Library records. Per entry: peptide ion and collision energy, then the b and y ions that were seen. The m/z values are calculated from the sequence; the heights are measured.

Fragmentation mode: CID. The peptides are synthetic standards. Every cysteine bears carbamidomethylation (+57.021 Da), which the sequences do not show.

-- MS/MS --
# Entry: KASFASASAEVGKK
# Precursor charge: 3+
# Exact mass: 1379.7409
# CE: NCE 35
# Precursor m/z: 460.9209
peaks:
138.108|0.01 y2++
144.089|0.01 b3++
147.113|0.04 y1
166.618|0.01 y3++
200.139|0.02 b2
216.152|0.03 y4++
217.624|0.01 b4++
253.142|0.01 b5++
275.208|0.01 y2
280.674|0.02 y5++
287.171|0.01 b3
296.658|0.01 b6++
316.192|0.10 y6++
332.177|0.18 b7++
332.229|0.18 y3
359.708|0.24 y7++
375.693|0.04 b8++
395.227|0.11 y8++
411.211|0.01 b9++
431.298|0.27 y4
434.240|0.03 b4
474.261|0.06 y10++
475.733|0.02 b10++
505.277|0.08 b5
525.267|0.06 b11++
547.796|0.05 y11++
553.777|0.01 b12++
560.340|0.33 y5
591.312|0.73 y12++
592.309|0.18 b6
617.825|0.21 b13++
626.830|1.00 y13++
631.377|0.28 y6
663.346|0.13 b7
718.409|0.33 y7
750.378|0.06 b8
789.446|0.07 y8
821.415|0.04 b9
876.479|0.06 y9
947.516|0.02 y10
950.458|0.06 b10
1049.526|0.02 b11
1094.584|0.01 y11
1106.548|0.01 b12

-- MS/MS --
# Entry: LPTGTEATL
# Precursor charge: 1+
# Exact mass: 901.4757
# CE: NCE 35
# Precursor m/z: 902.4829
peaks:
312.192|0.04 b3
369.213|0.04 b4
433.229|0.01 y4
470.261|0.17 b5
534.277|0.03 y5
591.298|0.05 y6
599.304|0.62 b6
670.341|0.78 b7
692.346|0.18 y7
771.388|1.00 b8
789.399|0.64 y8

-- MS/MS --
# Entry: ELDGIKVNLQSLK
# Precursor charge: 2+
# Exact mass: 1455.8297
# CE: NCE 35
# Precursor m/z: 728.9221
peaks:
243.134|0.02 b2
260.197|0.04 y2
347.229|0.16 y3
358.161|0.02 b3
378.219|0.01 b7++
401.245|0.01 y7++
415.182|0.10 b4
465.293|0.14 y8++
475.287|0.09 y4
521.835|0.01 y9++
528.266|0.13 b5
550.345|1.00 y10++
555.811|0.01 b10++
588.372|0.08 y5
599.327|0.06 b11++
607.859|0.42 y11++
655.869|0.07 b12++
656.361|0.04 b6
664.401|0.33 y12++
702.414|0.44 y6
755.430|0.13 b7
801.483|0.62 y7
869.473|0.04 b8
929.578|0.89 y8
982.557|0.05 b9
1042.662|0.06 y9
1099.683|0.25 y10
1110.615|0.05 b10
1197.647|0.08 b11
1214.710|0.09 y11
1310.731|0.10 b12
1327.794|0.01 y12

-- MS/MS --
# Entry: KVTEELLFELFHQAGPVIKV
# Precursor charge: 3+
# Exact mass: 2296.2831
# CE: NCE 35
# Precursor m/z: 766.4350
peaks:
228.171|0.01 b2
229.634|0.01 b4++
229.670|0.01 y4++
246.181|0.09 y2
278.197|0.01 y5++
294.155|0.01 b5++
306.708|0.01 y6++
329.218|0.01 b3
342.226|0.01 y7++
350.697|0.01 b6++
359.265|0.06 y3
406.255|0.01 y8++
407.239|0.01 b7++
458.261|0.03 b4
458.334|0.03 y4
474.785|0.06 y9++
480.774|0.01 b8++
555.386|0.07 y5
587.304|0.04 b5
601.837|0.02 b10++
604.861|0.06 y11++
612.408|0.13 y6
669.382|0.03 y12++
683.445|0.18 y7
700.388|0.07 b6
742.917|0.09 y13++
799.459|0.09 y14++
811.504|0.13 y8
813.472|0.13 b7
843.448|0.14 b14++
856.001|0.06 y15++
871.959|0.17 b15++
948.562|0.22 y9
960.540|0.11 b8
985.043|0.14 y17++
1035.567|0.69 y18++
1085.101|1.00 y19++
1089.583|0.13 b9
1090.609|0.12 b19++
1095.631|0.10 y10
1202.667|0.09 b10
1208.715|0.04 y11
1337.758|0.02 y12
1349.735|0.09 b11
1484.826|0.02 y13
1486.794|0.03 b12
1597.910|0.01 y14
1614.853|0.01 b13
1685.890|0.01 b14
1710.994|0.01 y15
1742.911|0.01 b15
1839.964|0.01 b16
1840.037|0.01 y16
1939.032|0.01 b17

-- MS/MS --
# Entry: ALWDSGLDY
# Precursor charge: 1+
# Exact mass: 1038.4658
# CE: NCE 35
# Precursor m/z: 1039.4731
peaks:
297.108|0.01 y2
371.208|0.03 b3
410.192|0.01 y3
467.214|0.01 y4
486.235|0.09 b4
554.246|0.12 y5
573.267|0.12 b5
630.288|0.17 b6
669.273|0.11 y6
743.372|0.83 b7
855.352|0.41 y7
858.399|1.00 b8
968.436|0.01 y8

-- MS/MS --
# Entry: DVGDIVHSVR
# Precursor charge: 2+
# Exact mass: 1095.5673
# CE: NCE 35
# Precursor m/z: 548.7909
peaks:
175.119|0.05 y1
215.103|0.13 b2
272.124|0.05 b3
274.187|0.05 y2
299.177|0.04 y5++
355.719|0.11 y6++
361.219|0.34 y3
387.151|0.23 b4
412.201|0.01 b8++
413.233|0.10 y7++
441.743|1.00 y8++
491.277|0.67 y9++
498.278|0.69 y4
500.235|0.19 b5
597.347|0.67 y5
599.304|0.11 b6
710.431|0.27 y6
736.362|0.16 b7
823.394|0.03 b8
825.458|0.07 y7
882.479|0.46 y8
922.463|0.04 b9
981.548|0.01 y9

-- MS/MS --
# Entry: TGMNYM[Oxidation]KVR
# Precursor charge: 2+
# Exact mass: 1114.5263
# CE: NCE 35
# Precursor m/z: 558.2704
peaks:
159.076|0.01 b2
175.119|0.09 y1
274.187|0.10 y2
275.163|0.02 y4++
290.117|0.03 b3
356.694|0.01 y5++
402.282|0.09 y3
404.160|0.06 b4
413.716|0.19 y6++
421.680|0.01 b7++
471.215|0.10 b8++
479.236|0.30 y7++
507.747|0.24 y8++
549.318|1.00 y4
567.223|0.03 b5
712.381|0.20 y5
714.259|0.05 b6
826.424|0.21 y6
842.354|0.03 b7
941.422|0.12 b8
957.464|0.04 y7
1014.486|0.01 y8

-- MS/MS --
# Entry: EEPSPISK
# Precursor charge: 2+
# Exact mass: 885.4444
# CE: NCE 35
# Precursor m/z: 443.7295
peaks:
147.113|0.01 y1
234.145|0.14 y2
259.092|0.07 b2
266.160|0.01 y5++
314.687|1.00 y6++
347.229|0.01 y3
356.145|0.01 b3
379.208|0.01 y7++
443.177|0.01 b4
444.282|0.01 y4
531.314|0.05 y5
540.230|0.01 b5
628.366|0.31 y6
653.314|0.01 b6
740.346|0.01 b7
757.409|0.01 y7